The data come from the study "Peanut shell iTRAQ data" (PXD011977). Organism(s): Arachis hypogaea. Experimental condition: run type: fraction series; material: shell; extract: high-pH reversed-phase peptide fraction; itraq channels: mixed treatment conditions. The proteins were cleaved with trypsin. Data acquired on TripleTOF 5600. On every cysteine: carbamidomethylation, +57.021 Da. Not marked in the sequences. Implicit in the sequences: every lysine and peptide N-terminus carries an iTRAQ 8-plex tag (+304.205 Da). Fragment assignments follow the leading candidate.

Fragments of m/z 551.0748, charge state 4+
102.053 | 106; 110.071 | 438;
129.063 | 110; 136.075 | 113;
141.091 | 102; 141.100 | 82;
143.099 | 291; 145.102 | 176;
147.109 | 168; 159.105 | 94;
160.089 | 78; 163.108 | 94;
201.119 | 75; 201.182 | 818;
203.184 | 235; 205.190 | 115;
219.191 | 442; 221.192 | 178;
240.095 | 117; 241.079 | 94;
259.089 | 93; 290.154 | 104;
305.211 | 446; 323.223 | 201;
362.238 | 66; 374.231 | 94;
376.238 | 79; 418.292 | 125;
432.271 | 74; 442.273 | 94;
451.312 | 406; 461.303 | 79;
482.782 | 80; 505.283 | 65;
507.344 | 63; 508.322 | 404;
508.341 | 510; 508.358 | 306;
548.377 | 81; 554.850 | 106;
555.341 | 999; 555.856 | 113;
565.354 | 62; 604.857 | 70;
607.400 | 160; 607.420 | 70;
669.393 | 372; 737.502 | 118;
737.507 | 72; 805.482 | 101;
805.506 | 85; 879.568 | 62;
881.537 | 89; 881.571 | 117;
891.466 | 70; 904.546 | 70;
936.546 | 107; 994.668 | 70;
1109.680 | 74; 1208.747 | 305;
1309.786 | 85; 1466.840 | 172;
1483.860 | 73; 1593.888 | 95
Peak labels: b5^2 = 555.341, y2 = 508.341, whole tag = 305.211, y1 = 451.312, b7^2 = 669.393, b6 = 1208.747, b8 = 1466.840, y3 = 607.400, b3 = 881.571, b5 = 1109.680, b1 = 737.507, b4 = 994.668
Assignment: KGSLDVEEQVGK, probability 99%
Modifications: only the fixed ones | Chemical formula: C75[13C]21H165N24[15N]3O30 | Calculated monoisotopic mass: 2200.2831 Da | Intensity explained: 34% | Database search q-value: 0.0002 | Neutral mass: 2200.270 Da